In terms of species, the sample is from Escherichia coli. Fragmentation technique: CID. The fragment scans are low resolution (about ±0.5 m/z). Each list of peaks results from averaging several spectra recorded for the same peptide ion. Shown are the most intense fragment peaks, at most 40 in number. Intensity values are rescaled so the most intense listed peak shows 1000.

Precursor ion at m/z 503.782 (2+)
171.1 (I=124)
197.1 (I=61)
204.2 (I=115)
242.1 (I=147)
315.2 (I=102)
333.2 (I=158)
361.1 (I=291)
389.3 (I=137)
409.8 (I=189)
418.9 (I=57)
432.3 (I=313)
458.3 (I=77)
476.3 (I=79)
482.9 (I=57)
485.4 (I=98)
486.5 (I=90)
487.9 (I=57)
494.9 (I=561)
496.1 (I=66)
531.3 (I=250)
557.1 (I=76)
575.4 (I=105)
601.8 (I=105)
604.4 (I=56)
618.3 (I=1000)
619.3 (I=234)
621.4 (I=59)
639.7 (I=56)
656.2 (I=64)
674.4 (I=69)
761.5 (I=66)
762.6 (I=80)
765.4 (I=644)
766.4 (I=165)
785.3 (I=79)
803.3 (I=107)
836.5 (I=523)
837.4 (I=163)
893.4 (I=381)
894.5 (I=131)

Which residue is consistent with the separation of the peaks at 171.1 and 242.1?
Difference 71.0, in line with alanine (A) (residue mass 71.0).

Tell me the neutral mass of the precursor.
Taking the proton mass 1.00728 off the m/z and then multiplying by 2 gives 1005.549 Da.

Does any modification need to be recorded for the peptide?
Negative.

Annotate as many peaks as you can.
* 171.1 = b2
* 204.2 = y2
* 242.1 = b3
* 315.2 = y3-H2O
* 333.2 = y3
* 361.1 = a4
* 389.3 = b4
* 409.8 = y8-H2O++
* 418.9 = y8++
* 432.3 = y4
* 458.3 = b5-H2O
* 476.3 = b5
* 494.9 = p-H2O++
* 531.3 = y5
* 557.1 = b6-H2O
* 575.4 = b6
* 618.3 = y6
* 619.3 = y6 isotope
* 656.2 = b7-H2O
* 674.4 = b7
* 765.4 = y7
* 766.4 = y7 isotope
* 785.3 = b8-H2O
* 803.3 = b8
* 836.5 = y8
* 837.4 = y8 isotope
* 893.4 = y9
* 894.5 = y9 isotope

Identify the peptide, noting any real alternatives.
{"LGAFSVVEGK": "almost certain, 99%"}

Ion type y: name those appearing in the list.
y2, y3, y4, y5, y6, y7, y8 and y9.